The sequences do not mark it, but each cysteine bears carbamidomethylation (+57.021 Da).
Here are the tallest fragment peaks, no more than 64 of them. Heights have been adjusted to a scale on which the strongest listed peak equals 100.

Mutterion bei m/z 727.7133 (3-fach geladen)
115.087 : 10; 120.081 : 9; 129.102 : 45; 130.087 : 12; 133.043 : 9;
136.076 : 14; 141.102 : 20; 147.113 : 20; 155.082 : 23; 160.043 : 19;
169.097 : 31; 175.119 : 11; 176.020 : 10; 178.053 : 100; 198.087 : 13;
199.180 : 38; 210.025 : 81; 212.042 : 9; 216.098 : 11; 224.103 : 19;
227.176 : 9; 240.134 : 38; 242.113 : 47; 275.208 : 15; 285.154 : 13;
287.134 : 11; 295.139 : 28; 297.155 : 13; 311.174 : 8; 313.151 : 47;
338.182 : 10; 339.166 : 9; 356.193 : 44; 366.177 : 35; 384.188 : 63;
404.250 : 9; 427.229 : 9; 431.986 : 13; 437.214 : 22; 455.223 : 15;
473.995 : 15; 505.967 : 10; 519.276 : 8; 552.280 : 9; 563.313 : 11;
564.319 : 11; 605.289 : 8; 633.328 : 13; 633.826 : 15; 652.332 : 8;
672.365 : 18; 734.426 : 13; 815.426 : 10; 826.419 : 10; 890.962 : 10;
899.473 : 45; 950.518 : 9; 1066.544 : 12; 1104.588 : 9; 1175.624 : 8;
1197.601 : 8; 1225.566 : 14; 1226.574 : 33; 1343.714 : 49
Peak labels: 384.188 = b_5+, 1343.714 = y_12+, 242.113 = b_3+, 313.151 = b_4+, 129.102 = y_1-H2O+, 899.473 = y_18++, 356.193 = a_5+, 240.134 = int AAP, 366.177 = b_5-H2O+, 295.139 = b_4-H2O+, 155.082 = b_2+, 147.113 = y_1+, 224.103 = b_3-H2O+, 672.365 = y_12++, 275.208 = y_2+, 455.223 = int PAAGSA, 198.087 = int GSA-H2O, 285.154 = a_4+, 297.155 = int PAAG, 130.087 = y_1-NH3+, 287.134 = int GSAA, 216.098 = int GSA, 815.426 = y_16++, 890.962 = y_18-NH3++, 552.280 = b_7+, 404.250 = y_3+, 1104.588 = y_9+, 311.174 = int AAPA, 1175.624 = y_10+, 519.276 = y_4+
Proposed sequence: PGSAAPAAGSAPAAAEEKKDEKK, 0.99
Chemical formula: C92H153N27O34
Theoretical neutral mass: 2180.1073 Da
Precursor error: +4.9 ppm
Bonds covered: 12 of 22
Organism: Homo sapiens
Observed mass: 2180.118 Da

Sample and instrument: Species sampled: Homo sapiens. Conditions of this sample: material: colon tissue; method: LC-MS/MS, Q Exactive HF. Fragment ions were generated by HCD.